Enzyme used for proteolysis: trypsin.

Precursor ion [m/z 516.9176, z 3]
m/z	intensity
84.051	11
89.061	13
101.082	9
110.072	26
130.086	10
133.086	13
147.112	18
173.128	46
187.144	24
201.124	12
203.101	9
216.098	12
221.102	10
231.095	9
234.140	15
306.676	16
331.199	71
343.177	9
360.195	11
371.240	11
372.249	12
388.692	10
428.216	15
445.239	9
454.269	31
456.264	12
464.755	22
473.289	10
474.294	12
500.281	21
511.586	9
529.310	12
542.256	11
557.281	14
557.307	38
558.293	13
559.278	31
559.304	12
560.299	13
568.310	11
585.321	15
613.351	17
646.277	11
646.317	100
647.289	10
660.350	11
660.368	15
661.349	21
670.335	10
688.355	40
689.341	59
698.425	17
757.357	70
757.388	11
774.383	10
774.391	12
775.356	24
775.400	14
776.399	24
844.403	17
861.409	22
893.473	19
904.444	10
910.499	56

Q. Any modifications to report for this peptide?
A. The answer is no.

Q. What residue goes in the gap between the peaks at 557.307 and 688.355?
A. Difference 131.048, in line with methionine (M) (residue mass 131.040).

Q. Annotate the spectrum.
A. 147.112: y1 +K, 331.199: y3 +PS, 445.239: y4 +N, 559.278: y5 +N, 646.317: y6 +S, 774.383: y7 +Q, 861.409: y8 +S, 371.240: b3 +TLR, 500.281: b4 +E, 557.307: b5 +G, 688.355: b6 +M, 130.086: y1-NH3, 428.216: y4-NH3, 542.256: y5-NH3, 670.335: b6-H2O, 757.357: b7-H2O, 187.144: a2, 529.310: a5, 660.350: a6

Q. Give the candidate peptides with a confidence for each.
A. TLREGMSQSNNPSK (firm)